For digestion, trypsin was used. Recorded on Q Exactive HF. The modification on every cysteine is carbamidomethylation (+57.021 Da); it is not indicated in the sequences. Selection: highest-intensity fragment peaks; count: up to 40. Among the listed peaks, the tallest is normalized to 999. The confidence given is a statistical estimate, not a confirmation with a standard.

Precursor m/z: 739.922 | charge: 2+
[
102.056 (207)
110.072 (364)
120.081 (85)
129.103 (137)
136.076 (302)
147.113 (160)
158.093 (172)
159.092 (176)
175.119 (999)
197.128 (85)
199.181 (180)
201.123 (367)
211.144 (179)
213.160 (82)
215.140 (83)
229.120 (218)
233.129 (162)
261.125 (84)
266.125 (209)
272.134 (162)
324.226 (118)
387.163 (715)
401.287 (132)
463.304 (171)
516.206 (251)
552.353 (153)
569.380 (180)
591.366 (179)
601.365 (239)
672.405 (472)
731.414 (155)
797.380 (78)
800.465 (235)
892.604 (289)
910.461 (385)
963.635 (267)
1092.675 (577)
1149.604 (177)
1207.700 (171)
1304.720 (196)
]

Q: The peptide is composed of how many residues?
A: Residue count: 13.

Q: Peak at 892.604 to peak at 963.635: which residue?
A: Difference 71.031, in line with alanine (A) (residue mass 71.037).

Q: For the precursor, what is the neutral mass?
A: 1477.829 Da, i.e. (m/z − 1.00728) × 2.

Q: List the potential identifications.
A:
#1 RDDEAPLIPILAR (confident)

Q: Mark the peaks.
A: 175.119 (y1), 569.380 (y5), 892.604 (y8), 963.635 (y9), 1092.675 (y10), 1207.700 (y11), 272.134 (b2), 387.163 (b3), 516.206 (b4), 797.380 (b7), 910.461 (b8), 1304.720 (b12), 158.093 (y1-NH3), 552.353 (y5-NH3), 731.414 (precursor-NH3 2+), 211.144 (int(PL)), 324.226 (int(PLI)), 102.056 (imm(E))